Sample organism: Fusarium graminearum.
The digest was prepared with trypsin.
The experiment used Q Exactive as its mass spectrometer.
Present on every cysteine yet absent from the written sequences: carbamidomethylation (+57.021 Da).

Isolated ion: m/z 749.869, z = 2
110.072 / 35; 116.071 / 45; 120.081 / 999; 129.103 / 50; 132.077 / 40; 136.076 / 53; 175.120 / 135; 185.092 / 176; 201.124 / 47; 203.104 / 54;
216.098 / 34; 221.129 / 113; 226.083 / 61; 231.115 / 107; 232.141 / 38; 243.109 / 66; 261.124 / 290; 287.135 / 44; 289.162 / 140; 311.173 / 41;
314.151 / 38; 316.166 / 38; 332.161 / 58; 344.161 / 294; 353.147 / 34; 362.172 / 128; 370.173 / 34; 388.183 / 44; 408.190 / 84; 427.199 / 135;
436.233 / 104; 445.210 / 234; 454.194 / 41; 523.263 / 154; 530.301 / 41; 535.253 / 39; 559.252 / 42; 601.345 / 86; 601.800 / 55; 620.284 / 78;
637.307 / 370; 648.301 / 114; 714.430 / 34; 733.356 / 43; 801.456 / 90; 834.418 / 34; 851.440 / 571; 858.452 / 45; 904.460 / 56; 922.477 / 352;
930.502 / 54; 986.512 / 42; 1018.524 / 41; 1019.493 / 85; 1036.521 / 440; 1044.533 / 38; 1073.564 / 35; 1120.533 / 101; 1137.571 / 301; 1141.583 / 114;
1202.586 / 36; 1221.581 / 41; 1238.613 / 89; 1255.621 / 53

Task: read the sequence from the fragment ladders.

The precursor has m/z 749.869 and charge 2+, which gives a neutral mass of 1497.723 Da.

y series from the C-terminal end, starting value H2O + H+ (19.018):
y1 175.120: +156.102 = R
y2 232.141: +57.021 = G
y3 289.162: +57.021 = G
y4 436.233: +147.071 = F
y5 523.263: +87.030 = S
y6 637.307: +114.044 = N
y8 851.440: +214.133 = a gap (could be L/I + T, in either order)
y9 922.477: +71.037 = A
y10 1036.521: +114.044 = N
y11 1137.571: +101.050 = T
y12 1238.613: +101.042 = T
Remainder from the last y ion to MH+: 260.12 = a gap (could be L/I + M(+15.99), or P + Y, in either order)

b-ion series, N-terminus onward, starting at 1.007 (a proton):
b2 261.124: +260.117 = a gap (could be L/I + M(+15.99), or P + Y, in either order)
b3 362.172: +101.048 = T
b? 648.301: +286.129 = an open gap

Putting the steps together: <260.117>TTNA<214.133>NSFGGR. This is not a full sequence.

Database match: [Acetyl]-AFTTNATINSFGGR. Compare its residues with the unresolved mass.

[Acetyl]-AF weighs 260.116, for the gap of 260.117.
TI weighs 214.132, for the gap of 214.133.
Its calculated mass is 1497.721 Da, and the precursor gives 1497.723.

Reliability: 99%
Assigned peaks:
120.081  imm F
175.120  y1+
185.092  internal TT-H2O
203.104  internal TT
216.098  internal TN
232.141  y2+
261.124  b2+
287.135  internal TNA
289.162  y3+
344.161  b3-H2O+
362.172  b3+
388.183  internal TTNA
436.233  y4+
445.210  b4-H2O+
523.263  y5+
559.252  b5-H2O+
620.284  y6-NH3+
637.307  y6+
648.301  b6+
834.418  y8-NH3+
851.440  y8+
904.460  y9-H2O+
922.477  y9+
1019.493  y10-NH3+
1036.521  y10+
1120.533  y11-NH3+
1137.571  y11+
1221.581  y12-NH3+
1238.613  y12+